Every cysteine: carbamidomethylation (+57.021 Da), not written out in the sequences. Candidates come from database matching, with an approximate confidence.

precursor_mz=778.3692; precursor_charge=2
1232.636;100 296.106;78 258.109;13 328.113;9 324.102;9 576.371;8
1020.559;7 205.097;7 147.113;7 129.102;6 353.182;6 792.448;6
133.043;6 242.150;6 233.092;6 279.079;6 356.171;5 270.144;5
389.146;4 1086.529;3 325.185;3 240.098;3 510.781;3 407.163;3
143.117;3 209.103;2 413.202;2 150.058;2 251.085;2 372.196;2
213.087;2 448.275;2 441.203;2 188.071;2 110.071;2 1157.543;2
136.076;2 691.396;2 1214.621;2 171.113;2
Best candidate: CYPDDITDKSTLK [confident, 99%]
Mods: only the fixed ones
Share of listed intensity explained: 73%
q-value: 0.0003
Neutral mass: 1554.724 Da
Order not shown by the fragments: C1-Y2, P3-D4, D5-I6, S10-L12
Ions assigned: y1 at 147.113 | y4 at 448.275 | y5 at 576.371 | y6 at 691.396 | y7 at 792.448 | y9 at 1020.559 | y9++ at 510.781 | y11 at 1232.636 | b2 at 324.102 | y1-H2O at 129.102 | y11-H2O at 1214.621 | a1 at 133.043 | a2 at 296.106 | PD internal at 213.087 | PDD internal at 328.113 | imm(Y) at 136.076

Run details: The sample derives from Nematostella vectensis. Digestion of the proteins employed trypsin. The instrument used was Q Exactive. Charge deconvolution was applied to those fragments whose charge was readable.